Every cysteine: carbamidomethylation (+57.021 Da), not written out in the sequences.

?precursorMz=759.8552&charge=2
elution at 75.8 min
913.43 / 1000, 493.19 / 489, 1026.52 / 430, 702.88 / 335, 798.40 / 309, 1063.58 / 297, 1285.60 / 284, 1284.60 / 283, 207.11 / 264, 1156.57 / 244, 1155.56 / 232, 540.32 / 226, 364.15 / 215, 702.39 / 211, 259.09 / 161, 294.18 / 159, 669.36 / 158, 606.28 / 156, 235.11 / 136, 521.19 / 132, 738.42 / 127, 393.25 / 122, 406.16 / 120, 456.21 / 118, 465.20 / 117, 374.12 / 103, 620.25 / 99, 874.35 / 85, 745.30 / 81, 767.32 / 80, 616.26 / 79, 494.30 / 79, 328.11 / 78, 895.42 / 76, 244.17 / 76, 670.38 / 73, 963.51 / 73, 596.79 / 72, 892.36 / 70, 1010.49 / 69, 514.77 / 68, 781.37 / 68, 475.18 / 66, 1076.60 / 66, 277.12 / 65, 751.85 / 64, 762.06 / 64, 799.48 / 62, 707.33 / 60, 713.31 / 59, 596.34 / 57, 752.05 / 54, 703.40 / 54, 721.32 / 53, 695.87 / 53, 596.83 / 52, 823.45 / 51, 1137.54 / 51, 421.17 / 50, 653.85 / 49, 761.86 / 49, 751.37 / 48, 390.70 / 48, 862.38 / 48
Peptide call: SFEEIDEEFVFK
Certainty: 0.99
Could also be: nothing close
Modified residues: none | Formula: C71H99N13O24 | Calculated monoisotopic mass: 1517.6926 Da | Precursor mass error: +2.1 ppm | Intensity explained: 65% | Bonds covered: 9 of 11 | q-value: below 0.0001 | Neutral mass: 1517.696 Da | Order taken from the database: S1-F2, F11-K12
Interpreted peaks:
207.11,a2
235.11,b2
259.09,int. EE
277.12,int. FE
294.18,y2
364.15,b3
374.12,int. DEE
390.70,y6-H2O++
393.25,y3
406.16,int. FEE
465.20,a4
475.18,b4-H2O
493.19,b4
521.19,int. DEEF
540.32,y4
606.28,b5
669.36,y5
707.33,y11-H2O++
781.37,y6-NH3
798.40,y6
895.42,y7-H2O
913.43,y7
1026.52,y8
1137.54,y9-H2O
1155.56,y9
1156.57,y9 iso1
1284.60,y10
1285.60,y10 iso1

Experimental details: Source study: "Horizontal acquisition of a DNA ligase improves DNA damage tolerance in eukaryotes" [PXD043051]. Organism(s): Adineta vaga. The sample: material: whole animal soluble protein extract. The sample was digested using trypsin. Analysis was carried out on timsTOF Pro.